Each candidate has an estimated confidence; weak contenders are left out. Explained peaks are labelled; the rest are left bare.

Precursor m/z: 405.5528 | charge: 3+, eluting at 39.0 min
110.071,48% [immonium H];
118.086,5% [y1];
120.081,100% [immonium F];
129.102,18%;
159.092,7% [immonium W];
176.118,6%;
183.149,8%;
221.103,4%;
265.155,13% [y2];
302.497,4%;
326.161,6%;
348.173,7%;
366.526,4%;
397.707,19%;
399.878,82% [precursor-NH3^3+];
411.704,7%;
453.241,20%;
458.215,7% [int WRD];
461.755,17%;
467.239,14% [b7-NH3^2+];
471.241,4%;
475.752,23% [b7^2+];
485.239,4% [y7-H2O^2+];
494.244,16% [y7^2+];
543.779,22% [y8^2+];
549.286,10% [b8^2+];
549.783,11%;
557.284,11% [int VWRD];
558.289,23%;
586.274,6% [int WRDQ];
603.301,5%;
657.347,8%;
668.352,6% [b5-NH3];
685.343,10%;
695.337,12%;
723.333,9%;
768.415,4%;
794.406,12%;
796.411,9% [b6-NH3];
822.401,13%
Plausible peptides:
  KVWRDQHFV	almost certain, 99%
Calculated monoisotopic mass: 1213.6356 Da
Precursor mass error: +0.8 ppm
Matched intensity: 62%
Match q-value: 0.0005
Taxon: Homo sapiens
Precursor neutral mass: 1213.637 Da

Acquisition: The analysed material came from Homo sapiens. Conditions of this sample: run type: fraction series; strain: SK-N-MC expressing HLA-A*02:01; material: cells; health: Ewing sarcoma; treatment: interferon gamma; dose: 100 IU/mL; time: 24 h; extract: HLA class I peptides (bb7.2 immunoprecipitation); fraction: 7. The peptides were analyzed without enzymatic digestion. The mass spectrometer used was Orbitrap Fusion, with HCD as the fragmentation method.